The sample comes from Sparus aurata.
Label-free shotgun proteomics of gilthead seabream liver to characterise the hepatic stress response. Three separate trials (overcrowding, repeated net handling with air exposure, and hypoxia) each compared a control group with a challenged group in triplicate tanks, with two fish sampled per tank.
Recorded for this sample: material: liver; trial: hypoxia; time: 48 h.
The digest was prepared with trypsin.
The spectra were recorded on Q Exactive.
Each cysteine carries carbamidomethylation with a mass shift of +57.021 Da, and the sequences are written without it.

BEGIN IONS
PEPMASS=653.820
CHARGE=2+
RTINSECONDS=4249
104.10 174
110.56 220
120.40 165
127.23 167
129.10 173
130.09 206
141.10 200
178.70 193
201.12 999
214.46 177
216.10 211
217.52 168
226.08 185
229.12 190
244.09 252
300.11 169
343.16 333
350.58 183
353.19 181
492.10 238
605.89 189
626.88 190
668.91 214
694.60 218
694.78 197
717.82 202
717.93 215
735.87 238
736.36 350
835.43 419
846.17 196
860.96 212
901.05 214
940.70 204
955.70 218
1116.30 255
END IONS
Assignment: DINEVMNSGLSK
Reliability: 0.90
Mods: none | Intensity explained: 31% | Protein match: Large ribosomal subunit protein P2 (RPLP2, A0A671YV01) | Residues: 50-61 | Species: Sparus aurata | Observed mass: 1305.625 Da | Order not fixed by the main ion series: D1-I2, M6-K12
Labelled peaks: 736.36 is y7, 835.43 is y8, 229.12 is b2, 343.16 is b3, 129.10 is y1-H2O, 130.09 is y1-NH3, 201.12 is a2